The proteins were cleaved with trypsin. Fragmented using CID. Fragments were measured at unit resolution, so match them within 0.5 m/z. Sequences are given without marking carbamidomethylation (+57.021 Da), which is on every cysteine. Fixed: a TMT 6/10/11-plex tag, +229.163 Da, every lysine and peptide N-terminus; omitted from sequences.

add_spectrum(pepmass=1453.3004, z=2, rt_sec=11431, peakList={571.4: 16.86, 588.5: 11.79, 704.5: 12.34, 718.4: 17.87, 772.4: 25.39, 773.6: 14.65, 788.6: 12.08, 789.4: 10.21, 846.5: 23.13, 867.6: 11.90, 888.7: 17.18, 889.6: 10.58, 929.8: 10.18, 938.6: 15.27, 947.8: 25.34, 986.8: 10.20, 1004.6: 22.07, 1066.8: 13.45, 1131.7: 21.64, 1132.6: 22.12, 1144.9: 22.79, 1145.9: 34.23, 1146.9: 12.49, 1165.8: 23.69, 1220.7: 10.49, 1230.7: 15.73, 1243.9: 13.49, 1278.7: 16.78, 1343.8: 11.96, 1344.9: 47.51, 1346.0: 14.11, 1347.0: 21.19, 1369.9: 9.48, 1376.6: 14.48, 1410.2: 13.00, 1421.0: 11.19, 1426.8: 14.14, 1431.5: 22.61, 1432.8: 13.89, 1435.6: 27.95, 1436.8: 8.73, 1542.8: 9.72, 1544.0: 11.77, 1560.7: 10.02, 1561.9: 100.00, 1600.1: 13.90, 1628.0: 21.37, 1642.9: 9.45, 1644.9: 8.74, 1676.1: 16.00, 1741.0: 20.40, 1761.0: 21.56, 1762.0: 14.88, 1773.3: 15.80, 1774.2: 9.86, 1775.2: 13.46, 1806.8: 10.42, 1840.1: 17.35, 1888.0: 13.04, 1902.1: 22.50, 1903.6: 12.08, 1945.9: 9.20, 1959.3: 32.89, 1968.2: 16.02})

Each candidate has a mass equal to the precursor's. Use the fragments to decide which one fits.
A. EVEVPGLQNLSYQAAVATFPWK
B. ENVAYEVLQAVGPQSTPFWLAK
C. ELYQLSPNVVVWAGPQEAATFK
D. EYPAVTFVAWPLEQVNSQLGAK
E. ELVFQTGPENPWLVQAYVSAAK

Candidate E: ELVFQTGPENPWLVQAYVSAAK. In terms of matched b and y ions, the counts are 0 for A, 3 for B, 0 for C, 1 for D and 21 for E.

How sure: 99%
Assigned peaks:
y12: 1561.9
b10: 1344.9
y16: 1959.3
b6: 947.8
y9: 1165.8
b5: 846.5
y15: 1902.1
b7: 1004.6
b12: 1628.0
b13: 1741.0
b4: 718.4
b14: 1840.1
b3: 571.4
y10: 1278.7
b15: 1968.2
y13: 1676.1
b9: 1230.7
y7: 938.6
b10 isotope: 1346.0
y8: 1066.8
y5: 704.5
y6: 867.6
y4-NH3: 588.5
y12-H2O: 1544.0
b7-H2O: 986.8
b6-H2O: 929.8